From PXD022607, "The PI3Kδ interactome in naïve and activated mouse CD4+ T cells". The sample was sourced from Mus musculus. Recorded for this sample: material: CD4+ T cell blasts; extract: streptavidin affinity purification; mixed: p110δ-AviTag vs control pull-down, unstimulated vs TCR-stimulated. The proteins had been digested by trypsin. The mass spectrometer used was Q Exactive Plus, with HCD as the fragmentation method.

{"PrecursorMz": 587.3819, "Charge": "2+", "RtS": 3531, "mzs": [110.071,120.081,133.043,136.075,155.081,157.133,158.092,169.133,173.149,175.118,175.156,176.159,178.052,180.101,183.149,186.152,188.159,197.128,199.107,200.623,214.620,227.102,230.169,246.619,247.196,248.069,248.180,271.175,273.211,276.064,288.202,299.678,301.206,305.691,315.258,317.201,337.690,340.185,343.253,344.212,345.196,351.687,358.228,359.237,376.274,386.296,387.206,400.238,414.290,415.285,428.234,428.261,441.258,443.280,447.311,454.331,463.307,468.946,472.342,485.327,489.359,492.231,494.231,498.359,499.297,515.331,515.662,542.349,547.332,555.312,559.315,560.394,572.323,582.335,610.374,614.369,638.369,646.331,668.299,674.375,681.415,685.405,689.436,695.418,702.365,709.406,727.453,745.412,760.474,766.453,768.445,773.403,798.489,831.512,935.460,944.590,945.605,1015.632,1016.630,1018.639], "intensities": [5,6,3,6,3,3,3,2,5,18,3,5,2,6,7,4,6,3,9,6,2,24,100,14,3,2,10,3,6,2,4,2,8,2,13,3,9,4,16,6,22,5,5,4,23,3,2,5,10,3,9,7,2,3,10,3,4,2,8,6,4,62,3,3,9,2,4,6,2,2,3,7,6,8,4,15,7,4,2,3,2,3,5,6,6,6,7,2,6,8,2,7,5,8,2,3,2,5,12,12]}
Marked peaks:
  230.169 cleaved tag
  315.258 a1
  343.253 b1
  376.274 y1
  386.296 a2
  414.290 b2
  447.311 y2
  485.327 b3
  560.394 y3
  614.369 b4
  689.436 y4
  727.453 b5
  760.474 y5
  798.489 b6
  831.512 y6
Peptide: [TMT6plex]-LAAELAK[TMT6plex]
Conf.: probable, 95%
Also possible: none
Calculated mass: 1172.7535 Da
Share of listed intensity explained: 32%
Bonds covered: 6 of 6
Order not shown by the fragments: none